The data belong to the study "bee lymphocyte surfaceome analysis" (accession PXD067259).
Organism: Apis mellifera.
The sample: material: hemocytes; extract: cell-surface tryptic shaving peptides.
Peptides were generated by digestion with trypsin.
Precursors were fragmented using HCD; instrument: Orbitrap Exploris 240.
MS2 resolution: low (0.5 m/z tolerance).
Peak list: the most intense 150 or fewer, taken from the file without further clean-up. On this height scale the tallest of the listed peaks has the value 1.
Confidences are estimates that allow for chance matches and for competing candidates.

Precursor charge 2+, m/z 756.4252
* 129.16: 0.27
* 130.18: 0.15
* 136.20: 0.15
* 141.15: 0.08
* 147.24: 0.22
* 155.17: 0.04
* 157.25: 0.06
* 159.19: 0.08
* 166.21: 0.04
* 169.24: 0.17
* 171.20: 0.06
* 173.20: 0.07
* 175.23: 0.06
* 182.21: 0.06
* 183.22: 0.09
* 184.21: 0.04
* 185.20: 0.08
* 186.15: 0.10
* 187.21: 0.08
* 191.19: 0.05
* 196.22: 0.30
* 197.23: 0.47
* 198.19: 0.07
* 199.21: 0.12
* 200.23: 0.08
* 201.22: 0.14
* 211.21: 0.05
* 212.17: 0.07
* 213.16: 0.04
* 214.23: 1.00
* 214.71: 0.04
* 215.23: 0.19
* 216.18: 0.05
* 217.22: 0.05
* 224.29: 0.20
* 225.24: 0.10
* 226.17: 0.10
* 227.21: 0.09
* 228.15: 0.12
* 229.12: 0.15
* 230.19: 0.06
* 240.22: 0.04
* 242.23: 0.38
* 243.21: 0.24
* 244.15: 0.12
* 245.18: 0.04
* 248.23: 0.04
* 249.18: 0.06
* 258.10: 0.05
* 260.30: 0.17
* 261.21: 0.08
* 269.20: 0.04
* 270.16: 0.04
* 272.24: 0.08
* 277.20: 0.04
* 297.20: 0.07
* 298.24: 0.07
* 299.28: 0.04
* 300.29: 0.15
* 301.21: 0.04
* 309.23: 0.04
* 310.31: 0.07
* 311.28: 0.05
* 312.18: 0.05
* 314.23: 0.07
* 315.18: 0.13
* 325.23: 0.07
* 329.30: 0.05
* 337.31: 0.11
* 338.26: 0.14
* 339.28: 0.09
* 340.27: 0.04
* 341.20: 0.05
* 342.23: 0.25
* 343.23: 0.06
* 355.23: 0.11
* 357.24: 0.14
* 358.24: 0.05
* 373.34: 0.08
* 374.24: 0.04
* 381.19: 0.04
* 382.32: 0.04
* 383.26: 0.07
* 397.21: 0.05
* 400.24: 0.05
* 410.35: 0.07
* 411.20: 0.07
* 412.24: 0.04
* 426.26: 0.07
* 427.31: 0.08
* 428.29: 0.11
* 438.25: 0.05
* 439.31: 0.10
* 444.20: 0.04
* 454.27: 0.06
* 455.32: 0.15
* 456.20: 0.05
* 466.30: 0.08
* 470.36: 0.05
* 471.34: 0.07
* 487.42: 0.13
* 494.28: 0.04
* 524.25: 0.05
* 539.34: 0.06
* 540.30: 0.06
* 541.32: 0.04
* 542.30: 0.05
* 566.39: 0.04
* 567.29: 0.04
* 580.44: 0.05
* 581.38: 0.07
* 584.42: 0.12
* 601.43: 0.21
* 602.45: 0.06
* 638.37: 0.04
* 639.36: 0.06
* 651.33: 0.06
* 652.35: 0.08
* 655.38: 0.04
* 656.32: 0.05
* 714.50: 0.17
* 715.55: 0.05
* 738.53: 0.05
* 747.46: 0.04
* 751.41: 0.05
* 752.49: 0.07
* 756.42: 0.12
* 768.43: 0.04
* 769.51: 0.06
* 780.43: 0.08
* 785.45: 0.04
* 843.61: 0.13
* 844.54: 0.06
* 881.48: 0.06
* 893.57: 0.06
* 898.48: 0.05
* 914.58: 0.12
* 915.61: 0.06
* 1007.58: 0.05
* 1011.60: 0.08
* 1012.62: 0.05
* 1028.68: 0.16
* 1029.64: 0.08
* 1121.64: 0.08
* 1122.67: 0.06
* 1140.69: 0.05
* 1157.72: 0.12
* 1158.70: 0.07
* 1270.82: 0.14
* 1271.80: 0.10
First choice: QILENAEINNLIK [99%]
Elemental formula: C66H114N18O22; Calculated mass: 1510.8355 Da; Source protein: DNA topoisomerase 2 (LOC724215, A0A7M7L0L6); Protein positions: 510-522; Taxon: Apis mellifera; Precursor neutral mass: 1510.836 Da
Fragment annotation:
* 214.23 = a2+
* 242.23 = b2+
* 129.16 = y1-H2O+
* 147.24 = y1+
* 601.43 = y5+
* 224.29 = b2-H2O+
* 260.30 = y2+
* 714.50 = y6+
* 1028.68 = y9+
* 338.26 = b3-NH3+
* 1270.82 = y11+
* 487.42 = y4+
* 843.61 = y7+
* 584.42 = y5-NH3+
* 1157.72 = y10+
* 914.58 = y8+
* 337.31 = b3-H2O+
* 355.23 = b3+
* 1271.80 = y11+ isotope
* 780.43 = b7-H2O+
* 1029.64 = y9+ isotope
* 652.35 = b6-NH3+
* 1011.60 = y9-NH3+
* 373.34 = y3+
* 466.30 = b4-H2O+
* 1121.64 = b10-H2O+
* 1158.70 = y10+ isotope
* 581.38 = b5-NH3+
* 602.45 = y5+ isotope
* 915.61 = y8+ isotope
* 893.57 = b8-H2O+
* 844.54 = y7+ isotope
* 715.55 = y6+ isotope
* 1007.58 = b9-H2O+
* 470.36 = y4-NH3+
* 1140.69 = y10-NH3+
* 1012.62 = y9-NH3+ isotope
* 580.44 = b5-H2O+